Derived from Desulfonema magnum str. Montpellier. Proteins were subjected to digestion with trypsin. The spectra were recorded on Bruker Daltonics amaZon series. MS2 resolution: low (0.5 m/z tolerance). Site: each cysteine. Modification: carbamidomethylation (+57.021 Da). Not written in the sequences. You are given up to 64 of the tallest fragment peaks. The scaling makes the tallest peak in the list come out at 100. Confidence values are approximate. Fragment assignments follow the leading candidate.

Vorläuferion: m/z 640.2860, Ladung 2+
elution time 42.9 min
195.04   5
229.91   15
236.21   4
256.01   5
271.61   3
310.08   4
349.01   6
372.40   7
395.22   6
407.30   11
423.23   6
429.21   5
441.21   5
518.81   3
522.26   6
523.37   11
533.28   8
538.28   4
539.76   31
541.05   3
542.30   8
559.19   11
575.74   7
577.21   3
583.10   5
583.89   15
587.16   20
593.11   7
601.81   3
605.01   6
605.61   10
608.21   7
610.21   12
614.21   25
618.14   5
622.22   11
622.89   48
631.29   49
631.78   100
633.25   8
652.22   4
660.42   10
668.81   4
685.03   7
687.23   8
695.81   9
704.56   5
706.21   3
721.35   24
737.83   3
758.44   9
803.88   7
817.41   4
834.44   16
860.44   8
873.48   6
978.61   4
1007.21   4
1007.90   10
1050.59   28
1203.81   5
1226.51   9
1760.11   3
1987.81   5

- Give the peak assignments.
  y3 +MTR 407.30; y4 +D 522.26; y5 +A 593.11; y6 +Q 721.35; y7 +I 834.44; y9 +SE 1050.59; b2 +TQ 229.91; b5 +SEI 559.19; b6 +Q 687.23; b7 +A 758.44; b8 +D 873.48; y7-NH3 817.41; b4-NH3 429.21; b5-NH3 542.30; parent-H2O++ 631.78

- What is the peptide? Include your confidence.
  TQSEIQADMTR (0.99)

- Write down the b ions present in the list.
  b2, b5, b6, b7 and b8.

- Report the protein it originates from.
  Concanavalin A-like lectin/glucanases domain-containing protein (dnm_052550, A0A975GPV4), residues 30 to 40.

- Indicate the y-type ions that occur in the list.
  y3, y4, y5, y6, y7 and y9.